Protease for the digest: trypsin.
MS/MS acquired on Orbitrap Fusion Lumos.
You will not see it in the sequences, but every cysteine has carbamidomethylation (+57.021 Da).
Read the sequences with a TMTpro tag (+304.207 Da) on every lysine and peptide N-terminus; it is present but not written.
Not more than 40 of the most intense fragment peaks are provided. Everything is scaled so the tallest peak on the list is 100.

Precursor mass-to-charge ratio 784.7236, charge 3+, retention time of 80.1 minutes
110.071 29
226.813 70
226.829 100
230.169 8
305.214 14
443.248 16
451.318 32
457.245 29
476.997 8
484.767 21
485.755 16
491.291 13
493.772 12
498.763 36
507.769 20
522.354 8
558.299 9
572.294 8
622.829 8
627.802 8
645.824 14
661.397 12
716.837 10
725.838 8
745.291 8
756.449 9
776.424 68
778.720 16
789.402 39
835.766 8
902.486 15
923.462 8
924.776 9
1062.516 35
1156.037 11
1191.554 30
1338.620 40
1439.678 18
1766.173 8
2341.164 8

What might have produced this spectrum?
WGIDHTFECIGNVNVMR
Conf.: 99%

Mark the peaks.
m/z 789.40: y7
m/z 902.49: y8
m/z 1062.52: y9
m/z 1191.55: y10
m/z 1338.62: y11
m/z 1439.68: y12
m/z 491.29: b1
m/z 661.40: b3
m/z 776.42: b4
m/z 457.25: b5(2+)
m/z 507.77: b6(2+)
m/z 645.82: b8(2+)
m/z 725.84: b9(2+)
m/z 498.76: b6-18(2+)
m/z 572.29: b7-18(2+)
m/z 716.84: b9-18(2+)
m/z 778.72: parent-18(3+)
m/z 110.07: Imm-H
m/z 305.21: cleaved tag

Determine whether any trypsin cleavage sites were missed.
The peptide contains none.

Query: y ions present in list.
y7, y8, y9, y10, y11 and y12.

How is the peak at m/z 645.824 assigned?
At m/z 645.824: b8(2+), corresponding to the first 8 residues (WGIDHTFE), charge 2+.

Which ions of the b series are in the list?
b1, b3, b4, b5, b6, b8 and b9.